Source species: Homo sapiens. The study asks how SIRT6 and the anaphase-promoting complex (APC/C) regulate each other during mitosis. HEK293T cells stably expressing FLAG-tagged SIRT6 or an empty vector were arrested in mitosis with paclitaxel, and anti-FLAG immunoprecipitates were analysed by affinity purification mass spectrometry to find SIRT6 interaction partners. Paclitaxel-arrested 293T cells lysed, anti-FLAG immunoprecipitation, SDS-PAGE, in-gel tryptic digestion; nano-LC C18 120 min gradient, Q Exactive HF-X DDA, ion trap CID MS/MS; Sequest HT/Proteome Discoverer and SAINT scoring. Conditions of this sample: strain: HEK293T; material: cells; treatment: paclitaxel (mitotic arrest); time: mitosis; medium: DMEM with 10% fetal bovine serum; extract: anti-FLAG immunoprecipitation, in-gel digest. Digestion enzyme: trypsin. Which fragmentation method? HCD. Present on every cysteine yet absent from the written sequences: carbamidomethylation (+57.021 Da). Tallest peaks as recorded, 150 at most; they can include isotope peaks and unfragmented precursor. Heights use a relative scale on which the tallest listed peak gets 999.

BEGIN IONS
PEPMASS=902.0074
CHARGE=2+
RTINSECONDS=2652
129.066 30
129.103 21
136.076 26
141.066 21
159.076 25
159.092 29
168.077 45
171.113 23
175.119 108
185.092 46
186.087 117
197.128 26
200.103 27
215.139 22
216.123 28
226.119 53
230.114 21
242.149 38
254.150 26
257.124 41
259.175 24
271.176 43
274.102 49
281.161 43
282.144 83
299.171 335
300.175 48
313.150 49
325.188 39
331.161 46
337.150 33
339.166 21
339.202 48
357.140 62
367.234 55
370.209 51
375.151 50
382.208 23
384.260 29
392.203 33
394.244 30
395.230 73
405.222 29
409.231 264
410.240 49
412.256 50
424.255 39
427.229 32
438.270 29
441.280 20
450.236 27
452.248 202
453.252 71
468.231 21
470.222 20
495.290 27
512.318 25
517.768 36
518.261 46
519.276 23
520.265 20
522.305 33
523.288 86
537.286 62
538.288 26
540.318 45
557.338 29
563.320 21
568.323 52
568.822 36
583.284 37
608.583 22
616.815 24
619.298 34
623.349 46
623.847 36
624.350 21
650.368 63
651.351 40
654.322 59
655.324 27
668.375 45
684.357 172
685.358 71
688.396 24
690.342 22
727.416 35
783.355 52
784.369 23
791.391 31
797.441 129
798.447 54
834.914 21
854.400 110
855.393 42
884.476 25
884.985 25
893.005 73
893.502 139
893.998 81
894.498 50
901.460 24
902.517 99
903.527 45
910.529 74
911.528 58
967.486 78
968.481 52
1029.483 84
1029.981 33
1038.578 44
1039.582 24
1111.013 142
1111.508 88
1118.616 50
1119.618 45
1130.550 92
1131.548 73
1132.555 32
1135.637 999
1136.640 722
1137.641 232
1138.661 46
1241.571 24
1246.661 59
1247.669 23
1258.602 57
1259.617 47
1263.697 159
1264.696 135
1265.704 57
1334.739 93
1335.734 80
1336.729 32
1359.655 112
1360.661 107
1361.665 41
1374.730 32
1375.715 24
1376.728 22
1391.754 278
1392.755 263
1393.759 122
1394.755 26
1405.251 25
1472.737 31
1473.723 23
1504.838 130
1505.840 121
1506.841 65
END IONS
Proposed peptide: QGILGAQPQLIFQPHR
Probability: 0.99
Chemical formula: C82H131N25O21
Theoretical neutral mass: 1801.9951 Da
Share of listed intensity explained: 69%
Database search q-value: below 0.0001
From protein: Cell cycle and apoptosis regulator protein 2 (CCAR2, Q8N163)
Residues: 139-154
Order taken from the database: Q1-G2, P14-H15
Identified fragments: 129.066 -> internal GA | 168.077 -> b2-H2O | 171.113 -> internal GI | 175.119 -> y1 | 186.087 -> b2 | 200.103 -> internal AQ | 226.119 -> internal QP | 242.149 -> internal QL | 257.124 -> internal GAQ | 271.176 -> a3 | 281.161 -> b3-H2O | 282.144 -> b3-NH3 | 299.171 -> b3 | 300.175 -> b3 isotope | 339.202 -> internal PQL | 370.209 -> internal LGAQ | 384.260 -> a4 | 392.203 -> y3-NH3 | 394.244 -> b4-H2O | 395.230 -> b4-NH3 | 409.231 -> y3 | 412.256 -> b4 | 452.248 -> b5-NH3 | 453.252 -> b5-NH3 isotope | 512.318 -> a6 | 519.276 -> y4-H2O | 520.265 -> y4-NH3 | 522.305 -> b6-H2O | 523.288 -> b6-NH3 | 537.286 -> y4 | 538.288 -> y4 isotope | 540.318 -> b6 | 568.323 -> y9^2+ | 568.822 -> y9^2+ isotope | 650.368 -> b7-H2O | 651.351 -> b7-NH3 | 668.375 -> b7 | 684.357 -> y5 | 685.358 -> y5 isotope | 727.416 -> internal PQLIFQ | 797.441 -> y6 | 798.447 -> y6 isotope | 893.005 -> parent-H2O^2+ | 893.502 -> parent-H2O^2+ isotope | 893.998 -> parent-H2O^2+ 2nd isotope | 894.498 -> parent-H2O^2+ 3rd isotope | 910.529 -> y7 | 911.528 -> y7 isotope | 1038.578 -> y8 | 1039.582 -> y8 isotope | 1118.616 -> y9-NH3 | 1119.618 -> y9-NH3 isotope | 1135.637 -> y9 | 1136.640 -> y9 isotope | 1137.641 -> y9 2nd isotope | 1246.661 -> y10-NH3 | 1247.669 -> y10-NH3 isotope | 1263.697 -> y10 | 1264.696 -> y10 isotope | 1265.704 -> y10 2nd isotope | 1334.739 -> y11 | 1335.734 -> y11 isotope | 1336.729 -> y11 2nd isotope | 1374.730 -> y12-NH3 | 1391.754 -> y12 | 1392.755 -> y12 isotope | 1393.759 -> y12 2nd isotope | 1394.755 -> y12 3rd isotope | 1504.838 -> y13 | 1505.840 -> y13 isotope | 1506.841 -> y13 2nd isotope